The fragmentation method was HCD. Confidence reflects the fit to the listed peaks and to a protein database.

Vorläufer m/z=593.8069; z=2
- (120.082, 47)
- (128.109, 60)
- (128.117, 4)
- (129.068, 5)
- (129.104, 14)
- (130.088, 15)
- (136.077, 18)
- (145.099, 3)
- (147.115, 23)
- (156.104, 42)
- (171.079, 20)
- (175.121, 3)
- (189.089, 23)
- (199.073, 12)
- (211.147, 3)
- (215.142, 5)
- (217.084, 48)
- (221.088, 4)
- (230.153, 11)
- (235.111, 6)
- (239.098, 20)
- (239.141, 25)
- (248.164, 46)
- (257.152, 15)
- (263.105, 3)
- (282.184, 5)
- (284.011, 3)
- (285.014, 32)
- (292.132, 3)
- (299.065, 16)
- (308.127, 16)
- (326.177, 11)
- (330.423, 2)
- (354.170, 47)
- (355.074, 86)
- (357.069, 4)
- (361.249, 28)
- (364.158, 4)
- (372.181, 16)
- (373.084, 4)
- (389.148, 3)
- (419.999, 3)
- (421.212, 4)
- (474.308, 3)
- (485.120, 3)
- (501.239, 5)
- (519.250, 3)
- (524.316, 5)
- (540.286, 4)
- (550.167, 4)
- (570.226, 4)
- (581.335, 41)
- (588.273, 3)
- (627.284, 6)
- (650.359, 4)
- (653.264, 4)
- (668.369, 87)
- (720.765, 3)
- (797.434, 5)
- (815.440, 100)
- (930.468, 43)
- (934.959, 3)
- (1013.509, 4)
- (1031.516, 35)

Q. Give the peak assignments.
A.
147.115  y1
248.164  y2
361.249  y3
524.316  y4
581.335  y5
668.369  y6
815.440  y7
930.468  y8
1031.516  y9
156.104  b1
257.152  b2
372.181  b3
519.250  b4
129.104  y1-H2O
130.088  y1-NH3
230.153  y2-H2O
650.359  y6-H2O
326.177  y6-NH3²⁺
797.434  y7-H2O
1013.509  y9-H2O
239.141  b2-H2O
354.170  b3-H2O
501.239  b4-H2O
588.273  b5-H2O
128.109  a1
189.089  int. TD-CO
199.073  int. TD-H2O
215.142  int. LT
217.084  int. TD
235.111  int. FS
263.105  int. DF
292.132  int. FSG
308.127  int. SGY
421.212  int. SGYL
120.082  imm(F)
136.077  imm(Y)

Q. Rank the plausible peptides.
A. (ac)-LTDFSGYLTK
Confidence: high, 99%

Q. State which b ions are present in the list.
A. b1, b2, b3 and b4.

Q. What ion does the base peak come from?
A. m/z: 815.440 | Ion: y7 | Description: the last 7 residues (FSGYLTK), charge 1+